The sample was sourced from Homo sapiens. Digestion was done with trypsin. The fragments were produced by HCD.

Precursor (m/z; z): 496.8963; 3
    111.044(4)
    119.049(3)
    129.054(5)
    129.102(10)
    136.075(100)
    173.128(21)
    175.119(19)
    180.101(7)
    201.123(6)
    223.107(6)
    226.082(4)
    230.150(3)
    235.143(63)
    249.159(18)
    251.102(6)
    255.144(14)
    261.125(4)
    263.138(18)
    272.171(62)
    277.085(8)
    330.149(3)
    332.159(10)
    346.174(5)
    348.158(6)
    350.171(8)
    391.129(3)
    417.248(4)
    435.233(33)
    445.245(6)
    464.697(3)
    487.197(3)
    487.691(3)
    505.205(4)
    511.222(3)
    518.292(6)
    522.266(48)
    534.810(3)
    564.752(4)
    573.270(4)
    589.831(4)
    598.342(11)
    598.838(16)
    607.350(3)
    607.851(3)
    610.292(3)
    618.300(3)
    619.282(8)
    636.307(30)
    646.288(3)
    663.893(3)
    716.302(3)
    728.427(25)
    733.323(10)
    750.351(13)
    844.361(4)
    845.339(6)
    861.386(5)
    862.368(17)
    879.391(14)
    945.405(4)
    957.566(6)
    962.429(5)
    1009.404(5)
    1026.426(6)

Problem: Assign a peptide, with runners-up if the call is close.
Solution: VYSLM[Oxidation]ENNSYPR
Assignment confidence: 0.99

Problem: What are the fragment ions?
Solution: [(136.075, "imm(Y)"), (173.128, "int SL-CO"), (175.119, "y1"), (201.123, "int SL"), (223.107, "int YS-CO"), (235.143, "a2"), (251.102, "int YS"), (255.144, "y2-NH3"), (261.125, "int LM[Oxidation]"), (263.138, "b2"), (272.171, "y2"), (277.085, "int M[Oxidation]E"), (330.149, "int SLM[Oxidation]-H2O"), (332.159, "b3-H2O"), (348.158, "int SLM[Oxidation]"), (350.171, "b3"), (391.129, "int M[Oxidation]EN"), (435.233, "y3"), (445.245, "b4-H2O"), (505.205, "y8-NH3++"), (511.222, "int YSLM[Oxidation]"), (522.266, "y4"), (610.292, "b5"), (618.300, "y5-H2O"), (619.282, "y5-NH3"), (636.307, "y5"), (733.323, "y6-NH3"), (750.351, "y6"), (861.386, "y7-H2O"), (862.368, "y7-NH3"), (879.391, "y7"), (962.429, "y8-CH4SO"), (1009.404, "y8-NH3"), (1026.426, "y8")]

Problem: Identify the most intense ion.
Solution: m/z 136.075 = imm(Y); the immonium ion of tyrosine.

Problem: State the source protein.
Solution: Regulator of G-protein signaling 2 (RGS2, P41220), residues 177 to 188.

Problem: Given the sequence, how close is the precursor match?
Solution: The error is -3.0 ppm relative to the theoretical m/z of 496.8978.